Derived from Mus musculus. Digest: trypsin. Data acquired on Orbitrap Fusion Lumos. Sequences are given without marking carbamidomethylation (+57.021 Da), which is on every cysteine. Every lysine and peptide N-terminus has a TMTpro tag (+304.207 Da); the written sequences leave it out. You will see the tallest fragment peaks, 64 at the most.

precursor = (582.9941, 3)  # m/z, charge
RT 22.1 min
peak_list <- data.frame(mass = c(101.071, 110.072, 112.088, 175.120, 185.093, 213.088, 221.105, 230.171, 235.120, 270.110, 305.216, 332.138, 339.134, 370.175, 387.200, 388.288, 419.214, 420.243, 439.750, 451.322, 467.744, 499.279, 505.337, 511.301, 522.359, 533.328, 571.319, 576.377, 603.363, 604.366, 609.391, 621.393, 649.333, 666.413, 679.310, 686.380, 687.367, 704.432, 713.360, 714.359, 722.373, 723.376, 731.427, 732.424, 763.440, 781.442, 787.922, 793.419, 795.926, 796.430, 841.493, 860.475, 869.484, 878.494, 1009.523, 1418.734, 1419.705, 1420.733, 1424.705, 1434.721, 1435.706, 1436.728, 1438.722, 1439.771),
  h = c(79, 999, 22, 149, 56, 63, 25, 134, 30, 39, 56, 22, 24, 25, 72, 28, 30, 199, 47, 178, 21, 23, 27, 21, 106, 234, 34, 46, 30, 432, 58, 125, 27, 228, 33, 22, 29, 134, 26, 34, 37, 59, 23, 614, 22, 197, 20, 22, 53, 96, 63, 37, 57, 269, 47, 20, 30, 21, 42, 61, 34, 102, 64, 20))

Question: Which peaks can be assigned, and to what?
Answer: {"451.322": "y1 +K", "522.359": "y2 +A", "609.391": "y3 +S", "666.413": "y4 +G", "781.442": "y5 +D", "878.494": "y6 +P", "439.750": "y6^2+", "420.243": "b1 +D", "533.328": "b2 +L", "604.366": "b3 +A", "732.424": "b4 +Q", "869.484": "b5 +H", "499.279": "y7-H2O^2+", "505.337": "a2", "704.432": "a4", "841.493": "a5", "185.093": "int. PD-CO", "213.088": "int. PD", "235.120": "int. HP", "270.110": "int. PDG", "101.071": "Imm-Q", "110.072": "Imm-H", "305.216": "whole tag"}

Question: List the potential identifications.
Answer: DLAQHPDGSAK [0.99]